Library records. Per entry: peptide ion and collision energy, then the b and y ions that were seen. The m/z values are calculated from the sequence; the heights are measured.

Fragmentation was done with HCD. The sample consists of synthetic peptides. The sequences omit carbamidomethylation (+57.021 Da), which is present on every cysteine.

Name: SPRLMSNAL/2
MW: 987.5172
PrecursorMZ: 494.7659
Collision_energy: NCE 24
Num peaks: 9
132.102 60 y(1)
203.139 37 y(2)
341.193 9 b(3)
393.700 24 b(7)(2+)
429.219 72 b(8)(2+)
585.318 28 b(5)
672.350 19 b(6)
786.393 85 b(7)
857.430 100 b(8)

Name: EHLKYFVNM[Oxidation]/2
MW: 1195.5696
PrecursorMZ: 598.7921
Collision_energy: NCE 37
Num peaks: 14
166.053 69 y(1)
267.109 100 b(2)
280.096 54 y(2)
379.165 4 y(3)
380.193 54 b(3)
409.713 2 b(6)(2+)
508.288 9 b(4)
526.233 2 y(4)
534.271 2 y(8)(2+)
671.351 16 b(5)
817.391 5 y(6)
818.420 17 b(6)
917.488 8 b(7)
930.475 5 y(7)

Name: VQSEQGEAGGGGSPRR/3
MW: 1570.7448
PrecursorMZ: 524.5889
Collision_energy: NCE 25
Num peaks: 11
228.134 20 b(2)
315.166 2 b(3)
372.199 1 y(8)(2+)
407.718 1 y(9)(2+)
444.209 1 b(4)
500.750 7 y(11)(2+)
564.779 8 y(12)(2+)
629.289 8 b(6)
629.300 8 y(13)(2+)
672.816 100 y(14)(2+)
736.845 4 y(15)(2+)

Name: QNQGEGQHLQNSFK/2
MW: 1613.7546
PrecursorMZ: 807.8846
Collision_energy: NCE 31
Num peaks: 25
147.113 48 y(1)
243.109 52 b(2)
294.181 45 y(2)
371.167 21 b(3)
381.213 47 y(3)
495.256 70 y(4)
496.731 3 b(9)(2+)
529.773 14 y(9)(2+)
594.294 6 y(10)(2+)
614.253 4 b(6)
622.805 26 y(11)(2+)
623.315 89 y(5)
686.834 18 y(12)(2+)
734.832 6 b(13)(2+)
736.399 84 y(6)
743.855 32 y(13)(2+)
873.458 97 y(7)
879.370 11 b(8)
992.454 21 b(9)
1001.516 13 y(8)
1058.538 100 y(9)
1120.513 11 b(10)
1187.580 21 y(10)
1244.602 89 y(11)
1372.660 11 y(12)

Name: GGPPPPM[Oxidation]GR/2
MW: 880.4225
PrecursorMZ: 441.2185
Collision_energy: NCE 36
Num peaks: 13
115.050 9 b(2)
175.119 9 y(1)
212.103 44 b(3)
232.140 7 y(2)
238.618 9 y(4)(2+)
287.144 62 y(5)(2+)
309.156 9 b(4)
335.671 69 y(6)(2+)
379.176 2 y(3)
384.197 24 y(7)(2+)
476.229 38 y(4)
573.281 100 y(5)
670.334 100 y(6)

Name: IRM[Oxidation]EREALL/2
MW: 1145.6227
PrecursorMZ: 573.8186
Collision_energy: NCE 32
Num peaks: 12
132.102 14 y(1)
245.186 17 y(2)
270.192 11 b(2)
351.689 7 b(5)(2+)
416.211 9 b(6)(2+)
451.729 7 b(7)(2+)
508.271 19 b(8)(2+)
517.277 100 y(8)(2+)
546.270 6 b(4)
601.367 17 y(5)
730.409 11 y(6)
877.445 12 y(7)

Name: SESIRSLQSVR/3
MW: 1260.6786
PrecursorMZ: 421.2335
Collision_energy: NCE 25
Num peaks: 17
175.119 7 y(1)
217.082 12 b(2)
274.187 1 y(2)
287.153 1 b(5)(2+)
304.114 1 b(3)
345.201 1 y(6)(2+)
361.219 4 y(3)
423.251 3 y(7)(2+)
479.793 7 y(8)(2+)
489.278 4 y(4)
523.309 100 y(9)(2+)
544.291 1 b(10)(2+)
587.831 9 y(10)(2+)
602.362 1 y(5)
660.331 1 b(6)
689.394 2 y(6)
773.415 1 b(7)

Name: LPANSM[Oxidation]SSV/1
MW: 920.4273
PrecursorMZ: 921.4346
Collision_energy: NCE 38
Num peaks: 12
118.086 4 y(1)
205.118 15 y(2)
211.144 100 b(2)
282.181 58 b(3)
292.150 8 y(3)
396.224 65 b(4)
439.186 7 y(4)
483.256 28 b(5)
526.218 5 y(5)
630.292 9 b(6)
717.324 5 b(7)
808.351 13 y(8)